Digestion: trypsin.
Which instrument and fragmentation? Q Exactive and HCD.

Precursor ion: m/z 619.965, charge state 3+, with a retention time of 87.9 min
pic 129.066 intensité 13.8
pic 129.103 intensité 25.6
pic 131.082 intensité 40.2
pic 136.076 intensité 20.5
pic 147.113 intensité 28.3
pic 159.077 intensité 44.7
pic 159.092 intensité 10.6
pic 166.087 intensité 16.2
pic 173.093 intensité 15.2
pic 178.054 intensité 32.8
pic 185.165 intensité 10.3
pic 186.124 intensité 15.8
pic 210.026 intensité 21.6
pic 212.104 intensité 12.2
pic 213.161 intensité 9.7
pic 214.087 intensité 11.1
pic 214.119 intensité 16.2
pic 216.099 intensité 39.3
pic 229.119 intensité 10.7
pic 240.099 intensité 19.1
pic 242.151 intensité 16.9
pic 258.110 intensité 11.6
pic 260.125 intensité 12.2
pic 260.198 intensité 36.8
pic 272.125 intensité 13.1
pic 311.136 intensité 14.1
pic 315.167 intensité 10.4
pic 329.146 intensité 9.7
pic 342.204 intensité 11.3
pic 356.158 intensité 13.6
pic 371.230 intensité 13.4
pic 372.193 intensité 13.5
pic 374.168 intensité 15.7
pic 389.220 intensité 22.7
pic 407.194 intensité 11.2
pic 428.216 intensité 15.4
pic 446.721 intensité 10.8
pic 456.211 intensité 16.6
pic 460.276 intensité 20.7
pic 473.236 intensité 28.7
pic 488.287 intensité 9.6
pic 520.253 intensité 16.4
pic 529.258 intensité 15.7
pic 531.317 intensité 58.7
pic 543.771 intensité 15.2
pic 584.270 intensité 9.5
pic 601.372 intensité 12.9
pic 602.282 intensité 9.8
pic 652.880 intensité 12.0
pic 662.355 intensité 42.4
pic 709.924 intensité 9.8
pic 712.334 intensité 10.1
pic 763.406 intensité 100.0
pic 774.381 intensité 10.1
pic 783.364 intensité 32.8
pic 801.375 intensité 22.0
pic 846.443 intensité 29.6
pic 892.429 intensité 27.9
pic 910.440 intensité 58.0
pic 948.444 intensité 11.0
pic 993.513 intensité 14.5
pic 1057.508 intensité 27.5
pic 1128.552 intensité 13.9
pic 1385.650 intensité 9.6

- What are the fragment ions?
  m/z 147.113: y1 +K
m/z 260.198: y2 +I
m/z 460.276: y4 +AE
m/z 531.317: y5 +A
m/z 662.355: y6 +M
m/z 763.406: y7 +T
m/z 910.440: y8 +M[Oxidation]
m/z 1057.508: y9 +F
m/z 529.258: y9++
m/z 1128.552: y10 +A
m/z 1385.650: y12 +EQ
m/z 159.077: b2 +SA
m/z 260.125: b3 +T
m/z 374.168: b4 +N
m/z 473.236: b5 +V
m/z 602.282: b6 +E
m/z 801.375: b8 +QA
m/z 948.444: b9 +F
m/z 129.103: y1-H2O
m/z 371.230: y3-H2O
m/z 846.443: y8-CH4SO
m/z 892.429: y8-H2O
m/z 446.721: y8-H2O++
m/z 993.513: y9-CH4SO
m/z 520.253: y9-H2O++
m/z 356.158: b4-H2O
m/z 456.211: b5-NH3
m/z 584.270: b6-H2O
m/z 712.334: b7-H2O
m/z 783.364: b8-H2O
m/z 131.082: a2
m/z 173.093: internal AT
m/z 186.124: internal NV-CO
m/z 214.119: internal NV
m/z 216.099: internal TN
m/z 229.119: internal VE
m/z 240.099: internal EQ-H2O
m/z 258.110: internal EQ
m/z 272.125: internal AAE
m/z 311.136: internal EQA-H2O
m/z 315.167: internal TNV
m/z 329.146: internal EQA
m/z 428.216: internal VEQA

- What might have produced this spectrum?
  SATNVEQAFM[Oxidation]TMAAEIK
Probability correct: 99%

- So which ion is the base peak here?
  m/z 763.406 is y7: the last 7 residues (TMAAEIK), charge 1+.